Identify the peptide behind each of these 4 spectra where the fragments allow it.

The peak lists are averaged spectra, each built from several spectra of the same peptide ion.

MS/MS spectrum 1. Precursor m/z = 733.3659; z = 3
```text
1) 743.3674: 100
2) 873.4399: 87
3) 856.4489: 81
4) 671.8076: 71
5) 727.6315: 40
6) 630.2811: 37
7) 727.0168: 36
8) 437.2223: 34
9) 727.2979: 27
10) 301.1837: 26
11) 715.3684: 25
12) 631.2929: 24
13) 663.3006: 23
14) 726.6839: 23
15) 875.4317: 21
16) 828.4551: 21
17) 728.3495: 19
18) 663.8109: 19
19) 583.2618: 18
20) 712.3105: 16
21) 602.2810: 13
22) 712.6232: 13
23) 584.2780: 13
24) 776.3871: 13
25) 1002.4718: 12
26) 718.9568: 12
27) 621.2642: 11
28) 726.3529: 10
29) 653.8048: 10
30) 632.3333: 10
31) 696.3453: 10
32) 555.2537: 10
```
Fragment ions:
301.1837 → y_3+
437.2223 → y_9++
602.2810 → a_6+
630.2811 → b_6+
631.2929 → b_6+ isotope
632.3333 → y_6+
663.3006 → y_13-NH3++
663.8109 → y_13-NH3++ isotope
671.8076 → y_13++
715.3684 → a_7+
728.3495 → y_14++
743.3674 → b_7+
776.3871 → y_8+
828.4551 → a_8+
856.4489 → b_8+
873.4399 → y_9+
1002.4718 → y_10+
Best hit: C[+57.0215]GLGELILPENEPGSSIMPGK
Probability correct: 90%
Formula: C94H156N24O32S2
Cleavages seen: 8 of 20

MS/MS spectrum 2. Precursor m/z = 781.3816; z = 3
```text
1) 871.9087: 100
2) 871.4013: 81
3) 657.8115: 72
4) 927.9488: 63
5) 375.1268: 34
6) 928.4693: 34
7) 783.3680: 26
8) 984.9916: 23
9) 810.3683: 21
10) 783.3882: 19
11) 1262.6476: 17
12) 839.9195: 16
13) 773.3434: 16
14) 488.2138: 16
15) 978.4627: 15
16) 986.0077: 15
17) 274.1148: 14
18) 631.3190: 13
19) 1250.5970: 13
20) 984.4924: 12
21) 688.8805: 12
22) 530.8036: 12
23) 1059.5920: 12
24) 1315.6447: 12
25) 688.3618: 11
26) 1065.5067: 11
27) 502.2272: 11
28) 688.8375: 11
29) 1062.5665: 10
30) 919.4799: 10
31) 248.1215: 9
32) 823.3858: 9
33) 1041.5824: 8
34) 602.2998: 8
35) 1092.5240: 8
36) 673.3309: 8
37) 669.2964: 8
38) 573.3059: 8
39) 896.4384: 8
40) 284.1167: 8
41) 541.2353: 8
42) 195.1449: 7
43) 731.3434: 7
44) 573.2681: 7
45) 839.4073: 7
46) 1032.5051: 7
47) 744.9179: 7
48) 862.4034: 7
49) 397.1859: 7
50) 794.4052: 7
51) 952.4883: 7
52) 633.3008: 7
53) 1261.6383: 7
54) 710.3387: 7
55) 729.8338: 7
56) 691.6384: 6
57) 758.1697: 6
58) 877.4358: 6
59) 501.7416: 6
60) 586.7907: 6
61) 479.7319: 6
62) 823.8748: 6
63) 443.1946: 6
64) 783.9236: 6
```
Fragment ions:
375.1268 → b_3+
397.1859 → y_8-NH3++
488.2138 → b_4+
729.8338 → y_15++
731.3434 → b_14++
773.3434 → y_16++
810.3683 → y_8+
839.4073 → y_18-CH4SO++
862.4034 → y_18-H2O++
871.4013 → y_18++
871.9087 → y_18++ isotope
927.9488 → y_19++
952.4883 → y_20-CH4SO++
978.4627 → y_10+
984.4924 → y_20++
984.9916 → y_20++ isotope
1092.5240 → b_10+
1250.5970 → b_12+
Best hit: DVC[+57.0215]IIPVSAHGTNPASAAM[+15.9949]VGMK
Probability correct: 60%
Close rivals: DVC[+57.0215]IIPVSAHGTNPASAAMVGM[+15.9949]K - 30%
Localization is not certain.

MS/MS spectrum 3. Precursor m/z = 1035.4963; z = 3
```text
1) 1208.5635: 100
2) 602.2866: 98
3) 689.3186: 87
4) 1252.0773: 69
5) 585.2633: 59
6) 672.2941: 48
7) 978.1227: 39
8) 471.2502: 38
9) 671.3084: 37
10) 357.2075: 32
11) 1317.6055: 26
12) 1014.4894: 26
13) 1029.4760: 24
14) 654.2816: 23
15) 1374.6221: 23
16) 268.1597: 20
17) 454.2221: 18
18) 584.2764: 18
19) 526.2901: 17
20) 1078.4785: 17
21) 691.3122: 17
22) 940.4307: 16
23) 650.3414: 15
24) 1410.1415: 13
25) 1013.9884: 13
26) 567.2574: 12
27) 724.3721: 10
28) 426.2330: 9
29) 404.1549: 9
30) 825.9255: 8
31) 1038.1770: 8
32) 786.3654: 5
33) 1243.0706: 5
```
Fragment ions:
268.1597 → b_3-H2O+
357.2075 → b_4+
404.1549 → internal-ANMS
454.2221 → b_5-NH3+
471.2502 → b_5+
584.2764 → b_6-H2O+
585.2633 → b_6-NH3+
602.2866 → b_6+
650.3414 → y_11++
671.3084 → b_7-H2O+
672.2941 → b_7-NH3+
689.3186 → b_7+
786.3654 → b_8+
825.9255 → y_14++
940.4307 → y_25+++
978.1227 → y_26+++
1013.9884 → y_18++
1014.4894 → y_18++ isotope
1029.4760 → precursor-H2O+++
1078.4785 → b_10+
1208.5635 → y_21++
1243.0706 → y_22-H2O++
1252.0773 → y_22++
1317.6055 → y_23++
1374.6221 → y_24++
1410.1415 → y_25++
Best hit: ATIANMSPEYGATM[+15.9949]GFFPVDHVTLDYLK
Probability correct: 90%
Formula: C141H210N32O43S2
Cleavages seen: 10 of 27

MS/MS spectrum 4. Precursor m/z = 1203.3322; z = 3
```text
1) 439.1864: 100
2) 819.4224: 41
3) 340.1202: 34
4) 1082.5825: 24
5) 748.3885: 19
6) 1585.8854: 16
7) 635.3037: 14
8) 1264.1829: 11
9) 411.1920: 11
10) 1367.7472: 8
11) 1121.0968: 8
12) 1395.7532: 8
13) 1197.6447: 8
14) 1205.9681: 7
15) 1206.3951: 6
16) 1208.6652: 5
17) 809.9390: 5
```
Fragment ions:
340.1202 → b_3+
411.1920 → a_4+
439.1864 → b_4+
635.3037 → b_6+
748.3885 → b_7+
819.4224 → b_8+
1082.5825 → y_11+
1121.0968 → b_21++
1197.6447 → precursor-NH3+++
1367.7472 → y_14+
Best hit: DSHVPVLAPLPIGFAVFMVHLATIPVTGTGINPAR
Probability correct: 60%

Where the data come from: Origin (species): Zea mays. Fragmentation was carried out by CID.